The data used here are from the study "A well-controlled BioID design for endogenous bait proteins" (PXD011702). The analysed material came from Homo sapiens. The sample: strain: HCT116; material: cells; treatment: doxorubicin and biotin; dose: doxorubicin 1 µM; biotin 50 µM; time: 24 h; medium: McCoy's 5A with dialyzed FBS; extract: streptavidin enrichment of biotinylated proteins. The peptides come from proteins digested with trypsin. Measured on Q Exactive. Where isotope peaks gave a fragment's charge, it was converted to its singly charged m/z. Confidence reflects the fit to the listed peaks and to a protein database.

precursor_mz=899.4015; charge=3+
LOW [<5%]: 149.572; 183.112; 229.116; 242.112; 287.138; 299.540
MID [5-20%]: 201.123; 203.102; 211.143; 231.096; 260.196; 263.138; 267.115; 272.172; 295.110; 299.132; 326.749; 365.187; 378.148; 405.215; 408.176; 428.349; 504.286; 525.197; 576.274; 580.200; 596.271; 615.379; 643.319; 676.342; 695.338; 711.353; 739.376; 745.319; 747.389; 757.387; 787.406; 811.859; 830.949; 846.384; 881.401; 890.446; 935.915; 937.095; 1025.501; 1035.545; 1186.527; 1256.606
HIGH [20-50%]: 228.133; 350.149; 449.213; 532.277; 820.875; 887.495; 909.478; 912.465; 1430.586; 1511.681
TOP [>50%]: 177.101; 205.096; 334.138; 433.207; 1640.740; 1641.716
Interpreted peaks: 177.10: a(2), 201.12: int. EV-CO, 203.10: int. TE-CO, 205.10: b(2), 211.14: int. PI, 228.13: int. VQ, 229.12: int. EV, 231.10: int. TE, 260.20: y(2), 263.14: int. VY, 267.12: int. YM-CO, 295.11: int. YM, 334.14: b(3), 405.22: a(4), 433.21: b(4), 525.20: int. YMTE, 532.28: b(5), 615.38: y(5), 695.34: b(6), 811.86: y(11)-H2O++, 820.88: y(11)++, 935.92: y(13)++, 1186.53: y(7), 1430.59: y(9), 1640.74: y(11)
Top hit: GFEVVYMTEPIDEYC[Glutathione]VQQLK (prob. 85%); else other (prob. 15%)
Mods: glutathionylation on C15
Elemental formula: C118H178N26O40S3
Monoisotopic mass: 2695.1856 Da
Share of listed intensity explained: 58%
Backbone bonds with an ion: 11 of 19
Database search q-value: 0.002
Precursor neutral mass: 2695.183 Da
Order not fixed by the main ion series: G1-F2, T8-E9, P10-I11, D12-E13, Y14-C15, V16-Q18, L19-K20